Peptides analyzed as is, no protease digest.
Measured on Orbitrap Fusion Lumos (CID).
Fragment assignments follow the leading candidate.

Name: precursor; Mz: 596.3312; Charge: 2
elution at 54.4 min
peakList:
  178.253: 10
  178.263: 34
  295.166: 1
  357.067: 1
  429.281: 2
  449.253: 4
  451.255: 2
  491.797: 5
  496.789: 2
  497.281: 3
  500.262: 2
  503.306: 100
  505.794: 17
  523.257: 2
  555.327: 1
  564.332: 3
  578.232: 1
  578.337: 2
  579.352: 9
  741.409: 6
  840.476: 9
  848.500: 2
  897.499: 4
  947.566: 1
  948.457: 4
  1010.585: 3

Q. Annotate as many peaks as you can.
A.
295.166  y2
451.255  y4
848.500  y7
947.566  y8
500.262  b4
741.409  b6
840.476  b7
897.499  b8
449.253  b8++
1010.585  b9
505.794  b9++
496.789  b9-H2O++
497.281  b9-NH3++
564.332  p-CH4SO++

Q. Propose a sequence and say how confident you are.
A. M(ox)PVRLQVGLY
Probability correct: 99%
Alternative assignments: none close